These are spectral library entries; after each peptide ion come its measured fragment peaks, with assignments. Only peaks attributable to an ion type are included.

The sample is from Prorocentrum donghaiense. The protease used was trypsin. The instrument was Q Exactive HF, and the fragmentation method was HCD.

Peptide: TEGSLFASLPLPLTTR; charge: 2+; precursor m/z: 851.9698
120.08=30 = F immonium
173.13=7 = internal-SL-28
175.12=15 = y1
183.15=6 = internal-LP-28
197.13=7 = internal-LT-18
201.12=7 = internal-SL
203.10=13 = a2
211.14=6 = internal-LP
215.14=8 = internal-LT
231.10=22 = b2
261.16=4 = internal-LF
270.11=5 = b3-18
288.12=12 = b3
357.14=16 = b4-18
375.15=9 = b4
377.22=7 = y3
460.24=6 = a5
470.22=15 = b5-18
488.23=6 = b5
570.33=7 = y5-17
587.35=19 = y5
617.29=8 = b6-18
797.49=100 = y7
910.57=17 = y8
997.60=43 = y9
1068.64=43 = y10
1215.71=39 = y11
1328.80=7 = y12
Certainty: 99%

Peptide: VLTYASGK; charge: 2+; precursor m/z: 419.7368
101.11=6 = K immonium
129.10=75 = y1-18
130.09=29 = y1-17
136.08=25 = Y immonium
147.11=46 = y1
185.16=100 = a2
186.12=10 = y2-18
204.13=21 = y2
213.16=23 = b2
237.12=11 = internal-TY-28
265.12=10 = internal-TY
291.17=38 = y3
362.20=32 = y4
525.26=5 = y5
608.30=7 = y6-18
626.31=54 = y6
Certainty: 99%

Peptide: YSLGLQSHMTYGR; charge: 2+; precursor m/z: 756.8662
101.07=16 = Q immonium
110.07=8 = H immonium
112.09=18 = R-17 immonium
136.08=100 = Y immonium
158.09=9 = y1-17
175.12=60 = y1
223.11=25 = a2
232.14=22 = y2
233.09=9 = b2-18
251.10=32 = b2
258.14=20 = internal-SLG
299.17=8 = internal-GLQ
346.18=8 = b3-18
395.20=15 = y3
403.20=7 = b4-18
421.21=15 = b4
496.25=31 = y4
627.29=38 = y5
764.35=38 = y6
851.38=68 = y7
962.42=14 = y8-17
979.44=60 = y8
1092.52=16 = y9
1149.55=55 = y10
1262.61=15 = y11
Certainty: 99%

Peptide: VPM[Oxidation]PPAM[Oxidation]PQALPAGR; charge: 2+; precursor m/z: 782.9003
104.05=2 = M immonium
157.11=2 = y1-18
169.13=24 = a2
175.12=12 = y1
195.11=2 = internal-PP
197.13=17 = b2
217.10=10 = internal-PM[Oxidation]-28
245.09=46 = internal-PM[Oxidation]
280.16=15 = b3-64
282.18=1 = internal-ALP
316.13=2 = internal-PAM[Oxidation]
344.16=17 = b3
377.22=2 = b4-64
383.20=2 = y4-17
400.23=39 = y4
413.18=9 = internal-M[Oxidation]PPA
441.22=2 = b4
513.31=4 = y5
611.32=36 = y12^2
750.90=2 = prec-64^2
809.46=52 = y8
1027.54=10 = y10
1124.58=39 = y11
1221.64=100 = y12
1304.68=11 = y13-64
1368.67=10 = y13
Certainty: 99%